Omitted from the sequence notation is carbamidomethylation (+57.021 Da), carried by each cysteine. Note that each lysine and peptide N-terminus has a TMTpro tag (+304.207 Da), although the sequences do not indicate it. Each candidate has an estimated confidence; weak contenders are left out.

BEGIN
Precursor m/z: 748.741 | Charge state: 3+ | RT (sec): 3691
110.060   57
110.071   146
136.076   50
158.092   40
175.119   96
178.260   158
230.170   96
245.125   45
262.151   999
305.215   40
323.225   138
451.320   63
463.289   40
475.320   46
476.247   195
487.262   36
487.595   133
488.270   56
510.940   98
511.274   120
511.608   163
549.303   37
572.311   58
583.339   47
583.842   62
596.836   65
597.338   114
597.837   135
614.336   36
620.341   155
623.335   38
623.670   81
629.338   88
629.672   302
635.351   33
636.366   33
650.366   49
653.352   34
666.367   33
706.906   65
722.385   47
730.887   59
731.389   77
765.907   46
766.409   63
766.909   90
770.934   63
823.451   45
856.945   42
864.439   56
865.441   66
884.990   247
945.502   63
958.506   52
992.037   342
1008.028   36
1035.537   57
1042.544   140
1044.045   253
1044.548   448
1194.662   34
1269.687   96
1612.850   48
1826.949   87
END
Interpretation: GICSPRPNILQLDVDSR
Match confidence: very high, 99%
Mods: only the fixed ones; Matched intensity: 38%; Bonds covered: 10 of 16; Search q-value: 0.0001; Protein's organism: Mus musculus; Neutral mass: 2243.201 Da; Order taken from the database: G1-I2, P5-R6, P7-I9, L12-D13, V14-D15
Peak labels:
- y(2), 262.151
- b(15)^2, 992.037
- b(13)^2, 884.990
- y(4), 476.247
- y(11), 1269.687
- y(1), 175.119
- b(10)^2, 706.906
- b(11)^2, 770.934
- y(8), 945.502
- b(6)^2, 488.270
- b(6)-17, 958.506
- b(9)^2, 650.366
- b(4), 722.385
- b(2), 475.320
- y(2)-17, 245.125
- y(1)-17, 158.092
- tag ion, 305.215
- b(3), 635.351

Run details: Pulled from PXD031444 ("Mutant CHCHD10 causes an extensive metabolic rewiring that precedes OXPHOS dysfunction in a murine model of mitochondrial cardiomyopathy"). Biological source: Mus musculus. The peptides result from digestion with trypsin. Mass spectrometer: Orbitrap Fusion Lumos. Fragmentation method: HCD.